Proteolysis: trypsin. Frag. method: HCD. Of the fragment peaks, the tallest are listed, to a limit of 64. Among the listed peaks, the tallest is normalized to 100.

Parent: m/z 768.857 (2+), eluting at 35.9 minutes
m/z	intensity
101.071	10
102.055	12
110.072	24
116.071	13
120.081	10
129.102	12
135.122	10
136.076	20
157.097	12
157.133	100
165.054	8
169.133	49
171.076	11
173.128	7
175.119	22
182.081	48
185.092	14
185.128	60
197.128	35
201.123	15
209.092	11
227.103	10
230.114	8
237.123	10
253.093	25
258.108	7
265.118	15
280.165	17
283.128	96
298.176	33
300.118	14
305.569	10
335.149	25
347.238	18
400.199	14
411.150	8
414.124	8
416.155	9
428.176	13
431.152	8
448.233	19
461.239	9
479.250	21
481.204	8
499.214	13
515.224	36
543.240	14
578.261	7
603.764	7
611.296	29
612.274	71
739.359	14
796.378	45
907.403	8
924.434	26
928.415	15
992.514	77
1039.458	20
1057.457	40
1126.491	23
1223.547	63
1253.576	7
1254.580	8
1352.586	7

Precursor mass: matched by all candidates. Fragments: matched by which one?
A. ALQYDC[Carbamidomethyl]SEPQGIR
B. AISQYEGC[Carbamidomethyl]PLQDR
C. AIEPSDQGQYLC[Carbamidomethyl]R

C, which is AIEPSDQGQYLC[Carbamidomethyl]R.

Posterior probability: 99%
Peak annotations: 101.071 -> immonium Q | 102.055 -> immonium E | 136.076 -> immonium Y | 157.133 -> a2+ | 175.119 -> y1+ | 185.128 -> b2+ | 300.118 -> int PSD | 335.149 -> y2+ | 428.176 -> int PSDQ | 448.233 -> y3+ | 603.764 -> y10-NH3++ | 611.296 -> y4+ | 612.274 -> y10++ | 739.359 -> y5+ | 796.378 -> y6+ | 907.403 -> y7-NH3+ | 924.434 -> y7+ | 1039.458 -> y8+ | 1126.491 -> y9+ | 1223.547 -> y10+ | 1352.586 -> y11+